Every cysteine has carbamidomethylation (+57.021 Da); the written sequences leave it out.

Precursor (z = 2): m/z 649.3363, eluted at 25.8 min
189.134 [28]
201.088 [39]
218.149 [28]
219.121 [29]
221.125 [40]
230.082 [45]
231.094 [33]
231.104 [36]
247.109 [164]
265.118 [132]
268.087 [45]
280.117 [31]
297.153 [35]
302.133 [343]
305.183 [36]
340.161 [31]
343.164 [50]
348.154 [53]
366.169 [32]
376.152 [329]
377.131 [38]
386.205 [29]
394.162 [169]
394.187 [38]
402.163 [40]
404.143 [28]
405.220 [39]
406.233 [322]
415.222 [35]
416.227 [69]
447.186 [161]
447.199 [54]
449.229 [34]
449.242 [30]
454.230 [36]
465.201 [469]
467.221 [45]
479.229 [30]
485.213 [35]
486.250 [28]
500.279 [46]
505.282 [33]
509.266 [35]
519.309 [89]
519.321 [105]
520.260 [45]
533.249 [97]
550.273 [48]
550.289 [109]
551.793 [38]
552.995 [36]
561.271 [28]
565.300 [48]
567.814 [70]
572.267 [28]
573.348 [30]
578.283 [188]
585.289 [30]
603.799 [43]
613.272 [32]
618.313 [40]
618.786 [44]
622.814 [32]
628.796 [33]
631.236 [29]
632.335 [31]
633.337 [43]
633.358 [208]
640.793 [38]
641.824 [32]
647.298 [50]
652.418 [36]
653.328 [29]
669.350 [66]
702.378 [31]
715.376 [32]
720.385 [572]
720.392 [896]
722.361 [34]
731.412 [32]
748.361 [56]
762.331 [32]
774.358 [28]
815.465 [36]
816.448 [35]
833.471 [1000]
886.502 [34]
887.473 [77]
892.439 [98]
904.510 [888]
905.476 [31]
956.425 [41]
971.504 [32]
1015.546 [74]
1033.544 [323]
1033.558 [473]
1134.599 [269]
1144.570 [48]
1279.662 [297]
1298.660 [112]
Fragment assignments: 218.15 (y2 +AK), 305.18 (y3 +S), 406.23 (y4 +T), 519.31 (y5 +I), 633.36 (y6 +N), 720.39 (y7 +S), 833.47 (y8 +L), 904.51 (y9 +A), 1033.56 (y10 +E), 1134.60 (y11 +T), 567.81 (y11(2+)), 265.12 (b2 +YT), 394.16 (b3 +E), 465.20 (b4 +A), 578.28 (b5 +L), 892.44 (b8 +SNI), 702.38 (y7-H2O), 815.47 (y8-H2O), 816.45 (y8-NH3), 886.50 (y9-H2O), 887.47 (y9-NH3), 1015.55 (y10-H2O), 247.11 (b2-H2O), 376.15 (b3-H2O), 447.19 (b4-H2O), 647.30 (b6-H2O), 762.33 (b7-NH3), 366.17 (a3), 550.29 (a5), 201.09 (internal EA), 302.13 (internal TEA), 386.21 (internal ALSN), 415.22 (internal TEAL)
Assignment: YTEALSNITSAK
Confidence: near certain
Chemical formula: C56H92N14O21; Matched intensity: 62%; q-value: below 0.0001; Protein match: SPFH domain/Band 7 family protein (BruAb2_0075, Q57A08); Position in protein: 262-273

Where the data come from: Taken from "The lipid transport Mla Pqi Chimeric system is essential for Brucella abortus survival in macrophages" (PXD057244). The sample originates from Brucella abortus. Conditions of this sample: material: cell lysate; extract: Strep-tag affinity pull-down of MpcA (MagStrep XT beads). The enzyme used for digestion was trypsin. Analysis was carried out on timsTOF Pro.